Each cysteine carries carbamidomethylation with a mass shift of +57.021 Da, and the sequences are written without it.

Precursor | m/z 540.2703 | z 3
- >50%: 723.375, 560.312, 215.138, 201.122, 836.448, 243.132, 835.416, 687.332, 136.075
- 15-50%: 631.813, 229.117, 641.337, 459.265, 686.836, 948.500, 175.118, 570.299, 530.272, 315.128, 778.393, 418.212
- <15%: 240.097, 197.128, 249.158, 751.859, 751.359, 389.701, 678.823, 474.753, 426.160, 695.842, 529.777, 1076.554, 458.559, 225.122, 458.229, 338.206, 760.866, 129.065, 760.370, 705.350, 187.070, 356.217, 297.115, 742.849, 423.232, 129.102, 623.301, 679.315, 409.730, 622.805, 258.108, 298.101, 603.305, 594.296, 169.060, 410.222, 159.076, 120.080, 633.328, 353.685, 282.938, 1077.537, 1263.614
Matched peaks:
y1	175.118
y3	423.232
y4	570.299
y5	641.337
y6	778.393
y6(2+)	389.701
y7	835.416
y7(2+)	418.212
y8	948.500
y8(2+)	474.753
y9	1076.554
y10(2+)	603.305
y11(2+)	631.813
y12(2+)	695.842
y13(2+)	760.370
b2	229.117
y9-18(2+)	529.777
y9-17(2+)	530.272
y10-18(2+)	594.296
y11-18(2+)	622.805
y11-17(2+)	623.301
y12-18(2+)	686.836
y12-17(2+)	687.332
y13-18(2+)	751.359
a2	201.122
GE-28 internal	159.076
GE-18 internal	169.060
GE internal	187.070
EQ-18 internal	240.097
EQ internal	258.108
EQG-18 internal	297.115
EQG internal	315.128
imm. F	120.080
y13-18(2+) 13C	751.859
y13(2+) 13C	760.866
First choice: VEQGEQLGHAFTFR
Confidence: 99%
Modified residues: none
Formula: C72H107N21O22
Cleavages seen: 12 of 13
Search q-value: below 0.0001
Residues the ladder does not order: T12-F13

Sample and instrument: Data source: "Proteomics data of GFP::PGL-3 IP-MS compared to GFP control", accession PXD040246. Organism of origin: Caenorhabditis elegans. Experimental condition: material: embryos; treatment: heat stress (26 °C); extract: GFP-Trap immunoprecipitation. Peptides were generated by digestion with trypsin. Measured on Orbitrap Exploris 480 (HCD).